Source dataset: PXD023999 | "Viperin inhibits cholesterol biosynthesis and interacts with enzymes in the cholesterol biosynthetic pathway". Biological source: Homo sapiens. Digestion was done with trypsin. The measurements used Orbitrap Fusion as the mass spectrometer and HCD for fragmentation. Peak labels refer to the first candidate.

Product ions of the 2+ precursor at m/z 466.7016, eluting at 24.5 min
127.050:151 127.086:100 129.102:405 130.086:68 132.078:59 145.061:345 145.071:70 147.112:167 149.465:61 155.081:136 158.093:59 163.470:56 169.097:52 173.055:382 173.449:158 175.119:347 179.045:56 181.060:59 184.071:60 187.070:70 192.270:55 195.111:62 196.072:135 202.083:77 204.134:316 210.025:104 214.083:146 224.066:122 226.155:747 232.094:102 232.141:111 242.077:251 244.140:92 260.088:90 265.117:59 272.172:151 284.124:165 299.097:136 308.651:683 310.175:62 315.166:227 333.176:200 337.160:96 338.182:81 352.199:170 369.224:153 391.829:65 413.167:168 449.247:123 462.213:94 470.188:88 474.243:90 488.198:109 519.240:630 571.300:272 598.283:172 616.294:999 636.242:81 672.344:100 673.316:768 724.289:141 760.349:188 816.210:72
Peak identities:
147.112: y1 +K
204.134: y2 +G
333.176: y3 +E
519.240: y5 +GE
616.294: y6 +P
308.651: y6^2
673.316: y7 +G
337.160: y7^2
760.349: y8 +S
173.055: b2 +DG
260.088: b3 +S
129.102: y1-H2O
130.086: y1-NH3
315.166: y3-H2O
598.283: y6-H2O
242.077: b3-H2O
299.097: b4-H2O
145.061: a2
232.094: a3
127.086: int. GP-CO
155.081: int. GP
184.071: int. GSG-H2O
187.070: int. GE
202.083: int. GSG
284.124: int. PGE
413.167: int. PGEE
470.188: int. PGEEG
Likeliest peptide: DGSGPGEEGK 99%
Formula: C36H57N11O18
Precursor error: +0.4 ppm
Share of listed intensity explained: 61%
Backbone bonds with an ion: 7 of 9
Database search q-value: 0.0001
Protein: Exocyst complex component 8 (EXOC8, Q8IYI6)
Residues: 149-158
Observed mass: 931.389 Da
Residues the ladder does not order: D1-G2, G6-E7